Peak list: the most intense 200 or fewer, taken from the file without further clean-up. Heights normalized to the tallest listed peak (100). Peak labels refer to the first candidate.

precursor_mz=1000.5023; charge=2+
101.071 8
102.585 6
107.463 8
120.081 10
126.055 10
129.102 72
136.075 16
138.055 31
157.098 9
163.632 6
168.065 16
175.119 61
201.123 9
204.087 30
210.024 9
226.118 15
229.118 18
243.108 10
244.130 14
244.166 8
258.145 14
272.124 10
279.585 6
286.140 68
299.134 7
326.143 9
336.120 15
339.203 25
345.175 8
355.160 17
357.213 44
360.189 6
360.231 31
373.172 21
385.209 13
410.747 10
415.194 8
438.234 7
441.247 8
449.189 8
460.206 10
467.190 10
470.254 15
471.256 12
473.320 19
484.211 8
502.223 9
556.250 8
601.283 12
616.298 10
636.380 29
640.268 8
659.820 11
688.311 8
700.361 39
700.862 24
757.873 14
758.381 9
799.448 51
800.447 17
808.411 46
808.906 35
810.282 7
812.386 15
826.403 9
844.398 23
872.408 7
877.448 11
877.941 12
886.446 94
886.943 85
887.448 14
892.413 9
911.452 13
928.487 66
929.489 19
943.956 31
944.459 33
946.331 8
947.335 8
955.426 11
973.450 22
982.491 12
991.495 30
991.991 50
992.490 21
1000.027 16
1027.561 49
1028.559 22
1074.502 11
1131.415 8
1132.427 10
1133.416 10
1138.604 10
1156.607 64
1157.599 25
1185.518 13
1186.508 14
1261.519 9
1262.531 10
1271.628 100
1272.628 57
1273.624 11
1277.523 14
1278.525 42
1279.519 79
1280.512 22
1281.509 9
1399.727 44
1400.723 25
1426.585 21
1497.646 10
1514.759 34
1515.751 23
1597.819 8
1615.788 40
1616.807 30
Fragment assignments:
ion	m/z
y10	1271.63
y15^2+	886.45
y15^2+ isotope	886.94
int GV-CO	129.10
b3	286.14
y9	1156.61
y1	175.12
y10 isotope	1272.63
p-NH3^2+	991.99
y8	1027.56
y13^2+	808.41
y11	1399.73
a4	357.21
y13	1615.79
y11^2+	700.36
y13^2+ isotope	808.91
y12	1514.76
y16^2+ isotope	944.46
y3	360.23
y16^2+	943.96
p-H2O^2+	991.50
y5	636.38
y11 isotope	1400.72
y11^2+ isotope	700.86
y12 isotope	1515.75
b8	844.40
b9	973.45
y8 isotope	1028.56
int KDE	373.17
p-NH3^2+ isotope	992.49
y4	473.32
b2	229.12
int KDE-H2O	355.16
immonium Y	136.08
b14-NH3^2+	812.39
int DK	244.13
y15^2+ 2nd isotope	887.45
y12^2+	757.87
a3	258.15
b4	385.21
b6	601.28
b10	1074.50
y10 2nd isotope	1273.62
y15-H2O^2+	877.45
b9-H2O	955.43
int DGV	272.12
immonium F	120.08
y9-H2O	1138.60
int TDKD	460.21
a2	201.12
y12^2+ isotope	758.38
int GV	157.10
b8-H2O	826.40
int TDK	345.18
Call: IDGVTDKDETE(+14.02)FYLGKR
Match confidence: 0.80
Next best: something else - 0.20

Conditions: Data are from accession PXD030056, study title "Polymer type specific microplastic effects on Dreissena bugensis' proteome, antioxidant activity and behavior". Sample species: Dreissena rostriformis bugensis. Conditions of this sample: material: digestive gland. Protein digestion was performed with trypsin. The instrument used was Q Exactive HF-X.